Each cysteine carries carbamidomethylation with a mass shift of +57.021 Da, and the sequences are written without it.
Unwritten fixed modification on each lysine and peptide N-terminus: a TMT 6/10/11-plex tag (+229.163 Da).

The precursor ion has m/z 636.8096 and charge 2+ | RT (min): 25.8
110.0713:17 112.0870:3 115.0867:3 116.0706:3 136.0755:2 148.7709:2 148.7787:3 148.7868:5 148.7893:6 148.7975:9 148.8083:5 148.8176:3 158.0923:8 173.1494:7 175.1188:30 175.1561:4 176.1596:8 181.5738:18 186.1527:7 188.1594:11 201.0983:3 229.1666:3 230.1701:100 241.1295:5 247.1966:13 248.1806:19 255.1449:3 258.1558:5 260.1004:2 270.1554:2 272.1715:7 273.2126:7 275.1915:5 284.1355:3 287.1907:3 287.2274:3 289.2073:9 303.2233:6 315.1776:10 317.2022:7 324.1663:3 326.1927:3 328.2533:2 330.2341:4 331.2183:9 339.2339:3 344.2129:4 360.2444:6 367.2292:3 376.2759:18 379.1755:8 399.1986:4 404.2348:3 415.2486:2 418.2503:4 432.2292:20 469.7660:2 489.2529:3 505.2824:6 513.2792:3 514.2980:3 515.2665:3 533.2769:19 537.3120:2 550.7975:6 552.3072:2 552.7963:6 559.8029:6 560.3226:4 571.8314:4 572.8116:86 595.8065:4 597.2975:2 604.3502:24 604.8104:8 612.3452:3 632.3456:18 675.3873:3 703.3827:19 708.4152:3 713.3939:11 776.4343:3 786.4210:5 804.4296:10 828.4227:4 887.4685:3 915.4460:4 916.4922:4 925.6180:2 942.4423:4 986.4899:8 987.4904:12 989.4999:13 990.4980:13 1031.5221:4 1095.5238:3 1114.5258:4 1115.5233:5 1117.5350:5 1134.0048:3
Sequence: SDTVATM[Oxidation]M[Oxidation]R [confident, 99%]
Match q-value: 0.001; From protein: SH3 and multiple ankyrin repeat domains protein 2 (Shank2, Q80Z38); Taxon: Mus musculus; Order not fixed by the main ion series: none
What each peak is: 112.0870 immonium R-NH3 | 158.0923 y1-NH3 | 175.1188 y1 | 230.1701 tag ion | 258.1558 y2-CH4SO | 289.2073 a1 | 317.2022 b1 | 404.2348 a2 | 432.2292 b2 | 505.2824 a3 | 515.2665 b3-H2O | 533.2769 b3 | 604.3502 a4 | 604.8104 prec-CH4SO++ | 632.3456 b4 | 675.3873 a5 | 703.3827 b5 | 776.4343 a6 | 786.4210 b6-H2O | 804.4296 b6 | 887.4685 b7-CH4SO

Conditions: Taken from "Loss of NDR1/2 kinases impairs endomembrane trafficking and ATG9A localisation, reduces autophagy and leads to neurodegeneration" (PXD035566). The material is from Mus musculus. The sample: strain: C57BL/6J background; material: hippocampus; time: postnatal day 20; extract: total proteome (phospho-enrichment flow-through), high-pH reversed-phase fraction; tmt mix: 5 control and 5 Ndr1/2 double knockout hippocampi; fraction: high-pH fraction 4. The digest was prepared with trypsin. Instrument and fragmentation method: Orbitrap Eclipse, HCD.